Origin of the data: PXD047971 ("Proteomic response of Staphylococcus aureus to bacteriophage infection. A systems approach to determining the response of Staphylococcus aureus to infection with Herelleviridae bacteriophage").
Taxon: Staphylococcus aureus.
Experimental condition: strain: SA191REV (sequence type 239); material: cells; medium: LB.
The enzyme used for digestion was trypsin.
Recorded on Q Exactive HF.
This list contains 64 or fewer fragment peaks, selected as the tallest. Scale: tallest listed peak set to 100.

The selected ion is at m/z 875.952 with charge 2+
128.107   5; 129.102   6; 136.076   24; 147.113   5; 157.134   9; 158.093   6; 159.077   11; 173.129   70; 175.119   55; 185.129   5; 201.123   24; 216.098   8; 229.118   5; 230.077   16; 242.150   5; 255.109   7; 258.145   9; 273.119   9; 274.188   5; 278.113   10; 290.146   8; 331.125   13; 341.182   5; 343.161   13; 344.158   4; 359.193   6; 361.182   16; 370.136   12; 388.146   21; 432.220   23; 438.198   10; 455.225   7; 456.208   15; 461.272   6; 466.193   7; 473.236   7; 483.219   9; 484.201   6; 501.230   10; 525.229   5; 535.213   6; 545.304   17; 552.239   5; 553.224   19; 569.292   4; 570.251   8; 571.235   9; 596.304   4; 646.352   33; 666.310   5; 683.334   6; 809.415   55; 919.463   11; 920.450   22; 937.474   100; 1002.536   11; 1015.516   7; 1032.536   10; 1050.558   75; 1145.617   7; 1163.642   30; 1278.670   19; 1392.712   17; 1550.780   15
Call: SIGTNDLIQYTLAADR
Confidence: confident
Modifications: none
Formula: C75H123N21O27
Intensity explained: 82%
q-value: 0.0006
Measured neutral mass: 1749.889 Da
Assignments:
128.107   5 ?; 129.102   6 ?; 136.076   24 imm. Y; 147.113   5 ?; 157.134   9 internal LA-CO; 158.093   6 y1-NH3; 159.077   11 internal GT; 173.129   70 a2; 175.119   55 y1; 185.129   5 internal LA; 201.123   24 b2; 216.098   8 internal TN; 229.118   5 internal DL; 230.077   16 internal ND; 242.150   5 internal IQ; 255.109   7 ?; 258.145   9 b3; 273.119   9 y2-NH3; 274.188   5 ?; 278.113   10 ?; 290.146   8 y2; 331.125   13 internal TND; 341.182   5 b4-H2O; 343.161   13 internal NDL; 344.158   4 y3-NH3; 359.193   6 b4; 361.182   16 y3; 370.136   12 ?; 388.146   21 internal GTND; 432.220   23 y4; 438.198   10 ?; 455.225   7 b5-H2O; 456.208   15 b5-NH3; 461.272   6 ?; 466.193   7 ?; 473.236   7 b5; 483.219   9 ?; 484.201   6 ?; 501.230   10 ?; 525.229   5 ?; 535.213   6 ?; 545.304   17 y5; 552.239   5 ?; 553.224   19 ?; 569.292   4 ?; 570.251   8 b6-H2O; 571.235   9 b6-NH3; 596.304   4 ?; 646.352   33 y6; 666.310   5 ?; 683.334   6 b7-H2O; 809.415   55 y7; 919.463   11 y8-H2O; 920.450   22 y8-NH3; 937.474   100 y8; 1002.536   11 ?; 1015.516   7 ?; 1032.536   10 ?; 1050.558   75 y9; 1145.617   7 ?; 1163.642   30 y10; 1278.670   19 y11; 1392.712   17 y12; 1550.780   15 y14